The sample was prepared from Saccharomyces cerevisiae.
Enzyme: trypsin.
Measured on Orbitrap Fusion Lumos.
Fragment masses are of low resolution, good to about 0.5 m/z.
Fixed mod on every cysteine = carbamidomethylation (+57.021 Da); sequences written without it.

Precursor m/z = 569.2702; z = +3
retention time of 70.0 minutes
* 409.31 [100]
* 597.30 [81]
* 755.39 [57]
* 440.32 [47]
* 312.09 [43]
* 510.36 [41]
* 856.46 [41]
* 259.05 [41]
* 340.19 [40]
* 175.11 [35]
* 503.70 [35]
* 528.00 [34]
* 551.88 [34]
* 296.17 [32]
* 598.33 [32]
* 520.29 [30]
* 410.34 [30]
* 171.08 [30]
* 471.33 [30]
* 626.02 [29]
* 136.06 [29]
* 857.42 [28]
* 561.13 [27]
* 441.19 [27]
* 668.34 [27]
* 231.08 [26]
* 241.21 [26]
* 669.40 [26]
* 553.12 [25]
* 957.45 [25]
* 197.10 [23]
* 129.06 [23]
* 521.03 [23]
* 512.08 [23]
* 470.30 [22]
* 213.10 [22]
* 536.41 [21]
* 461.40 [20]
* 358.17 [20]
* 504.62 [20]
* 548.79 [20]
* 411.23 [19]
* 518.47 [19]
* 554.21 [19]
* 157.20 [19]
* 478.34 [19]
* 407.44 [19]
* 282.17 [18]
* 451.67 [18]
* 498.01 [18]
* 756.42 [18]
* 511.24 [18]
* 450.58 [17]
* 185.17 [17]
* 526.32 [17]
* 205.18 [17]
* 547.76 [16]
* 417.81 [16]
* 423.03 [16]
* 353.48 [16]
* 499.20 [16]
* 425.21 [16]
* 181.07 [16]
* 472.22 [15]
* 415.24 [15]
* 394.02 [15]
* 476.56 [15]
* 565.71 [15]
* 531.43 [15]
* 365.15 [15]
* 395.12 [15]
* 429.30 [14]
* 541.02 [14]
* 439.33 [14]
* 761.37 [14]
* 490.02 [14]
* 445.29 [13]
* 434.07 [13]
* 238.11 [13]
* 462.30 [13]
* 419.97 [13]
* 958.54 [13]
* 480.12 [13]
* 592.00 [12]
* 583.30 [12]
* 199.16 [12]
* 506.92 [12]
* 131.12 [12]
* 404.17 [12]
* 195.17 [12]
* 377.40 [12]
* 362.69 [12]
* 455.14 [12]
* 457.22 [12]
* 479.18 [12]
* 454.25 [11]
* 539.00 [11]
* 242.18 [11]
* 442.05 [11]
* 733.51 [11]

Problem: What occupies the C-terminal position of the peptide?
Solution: Arginine, i.e. R.

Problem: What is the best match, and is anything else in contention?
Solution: EEVLT(+79.97)PTTSASTPHR (confidence 98%)

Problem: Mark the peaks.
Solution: 175.11 y_1+ | 231.08 a_2+ | 259.05 b_2+ | 312.09 y_2+ | 340.19 b_3-H2O+ | 358.17 b_3+ | 409.31 y_3+ | 410.34 y_3+ M+1 | 510.36 y_4+ | 511.24 y_4+ M+1 | 528.00 y_10++ | 597.30 y_5+ | 598.33 y_5+ M+1 | 668.34 y_6+ | 755.39 y_7+ | 756.42 y_7+ M+1 | 856.46 y_8+ | 857.42 y_8+ M+1 | 957.45 y_9+ | 958.54 y_9+ M+1

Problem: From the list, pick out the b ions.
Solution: b2 and b3.